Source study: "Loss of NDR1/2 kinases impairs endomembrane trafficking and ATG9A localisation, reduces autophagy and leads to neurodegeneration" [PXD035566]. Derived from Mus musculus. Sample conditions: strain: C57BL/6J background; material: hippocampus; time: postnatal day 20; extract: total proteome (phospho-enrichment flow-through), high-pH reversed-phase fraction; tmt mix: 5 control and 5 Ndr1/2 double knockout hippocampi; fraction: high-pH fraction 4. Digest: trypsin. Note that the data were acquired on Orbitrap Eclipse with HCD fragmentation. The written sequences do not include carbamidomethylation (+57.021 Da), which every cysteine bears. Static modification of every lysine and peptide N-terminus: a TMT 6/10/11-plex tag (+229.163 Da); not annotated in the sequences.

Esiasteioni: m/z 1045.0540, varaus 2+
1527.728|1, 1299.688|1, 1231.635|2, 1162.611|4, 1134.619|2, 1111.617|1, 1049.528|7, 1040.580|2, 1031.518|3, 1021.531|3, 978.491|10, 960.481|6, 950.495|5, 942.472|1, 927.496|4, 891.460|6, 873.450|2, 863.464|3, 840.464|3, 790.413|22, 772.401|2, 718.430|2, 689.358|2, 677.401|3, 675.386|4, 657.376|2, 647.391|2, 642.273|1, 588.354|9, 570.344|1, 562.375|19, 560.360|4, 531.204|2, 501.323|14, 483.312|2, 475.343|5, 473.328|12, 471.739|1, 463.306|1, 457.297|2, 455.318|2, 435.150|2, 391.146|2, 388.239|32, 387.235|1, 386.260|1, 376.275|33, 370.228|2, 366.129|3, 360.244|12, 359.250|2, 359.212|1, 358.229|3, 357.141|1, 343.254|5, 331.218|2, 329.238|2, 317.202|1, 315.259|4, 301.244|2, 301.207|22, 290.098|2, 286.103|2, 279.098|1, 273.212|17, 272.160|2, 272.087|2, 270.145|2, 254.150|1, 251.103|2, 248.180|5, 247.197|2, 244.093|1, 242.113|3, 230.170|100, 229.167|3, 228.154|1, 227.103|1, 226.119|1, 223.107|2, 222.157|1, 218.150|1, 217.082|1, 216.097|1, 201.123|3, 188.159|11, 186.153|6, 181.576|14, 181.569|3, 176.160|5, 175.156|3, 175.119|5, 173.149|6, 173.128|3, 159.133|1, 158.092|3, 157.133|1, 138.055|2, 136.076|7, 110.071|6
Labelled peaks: y1+ at 376.275, y2+ at 475.343, y3+ at 562.375, y4+ at 677.401, y5+ at 840.464, y6+ at 927.496, y7+ at 1040.580, y8+ at 1111.617, y10+ at 1299.688, b1+ at 301.207, b2+ at 388.239, b3+ at 501.323, b4+ at 588.354, b5+ at 675.386, b6+ at 790.413, b7+ at 891.460, b8+ at 978.491, b9+ at 1049.528, b10+ at 1162.611, b13+ at 1527.728, y1-NH3+ at 359.250, b2-H2O+ at 370.228, b3-H2O+ at 483.312, b4-H2O+ at 570.344, b5-H2O+ at 657.376, b6-H2O+ at 772.401, b7-H2O+ at 873.450, b8-H2O+ at 960.481, b9-H2O+ at 1031.518, b11-H2O+ at 1231.635, a1+ at 273.212, a2+ at 360.244, a3+ at 473.328, a4+ at 560.360, a5+ at 647.391, a7+ at 863.464, a8+ at 950.495, a9+ at 1021.531, a10+ at 1134.619, internal SL-CO at 173.128, internal SL at 201.123, internal DT at 217.082, internal SY-CO at 223.107, internal SY at 251.103, internal SAL-H2O at 254.150, internal SSD-H2O at 272.087, internal SAL at 272.160, internal YD at 279.098, internal SSD at 290.098, internal SYD at 366.129, internal SSDT at 391.146, immonium Y at 136.076, tag ion at 230.170
Candidates, best first:
1) ASLSSDTSALSYDSVK - near certain, 99%
Mods: only the fixed ones; Elemental formula: C84[13C]8H151N19[15N]2O33; Mass error: -2.8 ppm; Bonds covered: 15 of 15